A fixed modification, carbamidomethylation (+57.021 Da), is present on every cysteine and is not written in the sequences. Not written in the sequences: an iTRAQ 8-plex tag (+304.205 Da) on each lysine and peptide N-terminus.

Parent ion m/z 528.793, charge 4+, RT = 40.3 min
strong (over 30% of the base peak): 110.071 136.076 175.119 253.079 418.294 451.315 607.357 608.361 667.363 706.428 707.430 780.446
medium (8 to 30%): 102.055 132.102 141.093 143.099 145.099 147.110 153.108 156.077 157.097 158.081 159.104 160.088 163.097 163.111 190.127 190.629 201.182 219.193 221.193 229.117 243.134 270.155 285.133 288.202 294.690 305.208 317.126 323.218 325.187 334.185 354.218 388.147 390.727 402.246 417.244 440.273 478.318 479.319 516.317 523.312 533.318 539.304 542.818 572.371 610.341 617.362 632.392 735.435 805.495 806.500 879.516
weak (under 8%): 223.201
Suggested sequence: LPGYIHFYN[Deamidated]NHK - 0.15; else LPGYIHFYNN[Deamidated]HK - 0.15; else something unlisted - 0.70
The peaks do not settle the modification site.
Precursor neutral mass: 2111.143 Da
Peak labels (first sequence): imm. H (110.071) | imm. Y (136.076) | y2^2+ (294.690) | cleaved tag (305.208) | b1 (418.294) | y1 (451.315) | b3 (572.371) | a4 (707.430) | b4 (735.435)

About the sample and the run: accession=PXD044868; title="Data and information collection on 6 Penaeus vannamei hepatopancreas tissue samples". The sample analysed here came from Penaeus vannamei. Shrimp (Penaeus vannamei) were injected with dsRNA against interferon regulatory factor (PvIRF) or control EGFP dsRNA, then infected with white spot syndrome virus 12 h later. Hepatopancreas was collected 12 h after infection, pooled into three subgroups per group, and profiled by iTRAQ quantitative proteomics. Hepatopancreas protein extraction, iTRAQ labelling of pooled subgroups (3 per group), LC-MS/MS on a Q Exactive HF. Experimental condition: material: hepatopancreas; treatment: white spot syndrome virus infection; time: 12 h post infection. Digest: trypsin. The spectra were recorded on Q Exactive HF.